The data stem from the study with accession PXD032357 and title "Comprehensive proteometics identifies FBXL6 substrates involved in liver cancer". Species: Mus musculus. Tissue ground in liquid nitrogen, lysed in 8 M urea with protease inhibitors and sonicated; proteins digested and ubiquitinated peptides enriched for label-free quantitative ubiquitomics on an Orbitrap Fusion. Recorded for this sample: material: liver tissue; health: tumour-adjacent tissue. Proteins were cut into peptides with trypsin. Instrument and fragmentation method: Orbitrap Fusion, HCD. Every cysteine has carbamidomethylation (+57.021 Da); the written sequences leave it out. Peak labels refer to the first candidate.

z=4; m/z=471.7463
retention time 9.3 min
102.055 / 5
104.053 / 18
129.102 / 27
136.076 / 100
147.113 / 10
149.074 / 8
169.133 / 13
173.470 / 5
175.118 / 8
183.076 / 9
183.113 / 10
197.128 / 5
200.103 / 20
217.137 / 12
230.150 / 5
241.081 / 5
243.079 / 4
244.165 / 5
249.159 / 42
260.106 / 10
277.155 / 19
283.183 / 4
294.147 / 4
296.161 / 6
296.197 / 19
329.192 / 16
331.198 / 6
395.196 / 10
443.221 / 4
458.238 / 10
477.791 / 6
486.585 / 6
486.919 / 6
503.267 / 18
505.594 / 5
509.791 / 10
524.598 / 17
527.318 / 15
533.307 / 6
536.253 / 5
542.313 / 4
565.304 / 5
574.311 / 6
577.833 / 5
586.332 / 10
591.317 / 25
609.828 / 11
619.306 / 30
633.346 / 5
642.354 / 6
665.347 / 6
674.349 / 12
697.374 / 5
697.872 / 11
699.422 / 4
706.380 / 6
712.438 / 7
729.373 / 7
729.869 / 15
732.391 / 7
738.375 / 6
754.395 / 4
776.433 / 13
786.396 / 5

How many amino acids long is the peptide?
It has 15 residues.

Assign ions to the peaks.
y1 +R (175.118), y3 +PG (329.192), y4 +E (458.238), y5 +K (586.332), y6 +L (699.422), y12++ (786.396), y12+++ (524.598), b2 +AQ (200.103), y12-CH4SO++ (754.395), b2-NH3 (183.076), b3-NH3 (296.161), immonium E (102.055), immonium M (104.053)

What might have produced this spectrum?
AQIPK[GG]M[Oxidation]EQELKEPGR
Certainty: 0.90
Lower-ranked matches: AQIPKM[Oxidation]EQELK[GG]EPGR (0.05)

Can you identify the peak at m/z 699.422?
Ion y6 is the peak at m/z 699.422: the last 6 residues (LKEPGR), charge 1+.

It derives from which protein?
DCN1-like protein 1 (Dcun1d1, Q9QZ73), residues 139 to 153 (other genes whose proteins hold it: 2).